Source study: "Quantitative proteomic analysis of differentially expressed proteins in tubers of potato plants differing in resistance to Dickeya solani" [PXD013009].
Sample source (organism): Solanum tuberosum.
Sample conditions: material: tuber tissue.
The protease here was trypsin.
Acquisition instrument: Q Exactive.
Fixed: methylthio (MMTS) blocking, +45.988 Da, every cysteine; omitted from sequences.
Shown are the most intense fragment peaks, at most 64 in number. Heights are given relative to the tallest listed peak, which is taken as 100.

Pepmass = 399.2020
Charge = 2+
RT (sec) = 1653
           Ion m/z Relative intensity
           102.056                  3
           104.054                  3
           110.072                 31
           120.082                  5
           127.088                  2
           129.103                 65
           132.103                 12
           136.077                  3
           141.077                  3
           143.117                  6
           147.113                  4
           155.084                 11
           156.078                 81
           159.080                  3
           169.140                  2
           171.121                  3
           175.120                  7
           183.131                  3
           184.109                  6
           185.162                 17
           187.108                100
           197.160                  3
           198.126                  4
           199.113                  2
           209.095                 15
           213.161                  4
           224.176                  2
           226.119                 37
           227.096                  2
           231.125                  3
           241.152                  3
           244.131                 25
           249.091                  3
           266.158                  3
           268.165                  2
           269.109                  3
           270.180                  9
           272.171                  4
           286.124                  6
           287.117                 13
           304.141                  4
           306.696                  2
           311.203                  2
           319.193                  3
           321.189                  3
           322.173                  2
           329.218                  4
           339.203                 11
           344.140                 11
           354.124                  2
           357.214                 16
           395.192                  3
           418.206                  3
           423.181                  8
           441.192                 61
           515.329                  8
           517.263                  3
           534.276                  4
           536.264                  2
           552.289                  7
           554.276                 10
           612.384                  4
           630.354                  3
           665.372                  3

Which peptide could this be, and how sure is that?
DKIPGMH (98%)

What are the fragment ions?
y1 156.078, y2 287.117, y3 344.140, y4 441.192, y5 554.276, b2 244.131, b3 357.214, y2-H2O 269.109, y4-H2O 423.181, b2-H2O 226.119, b3-H2O 339.203, a3 329.218, int. IPG 268.165, int. PGM 286.124, immonium M 104.054, immonium H 110.072

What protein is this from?
Abscisic acid and environmental stress-inducible protein TAS14 (KY290_015088, A0ABQ7VU63), residues 148 to 154 (not unique: other genes encoding it, 4).

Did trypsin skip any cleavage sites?
Yes; the enzyme missed 1, after K2.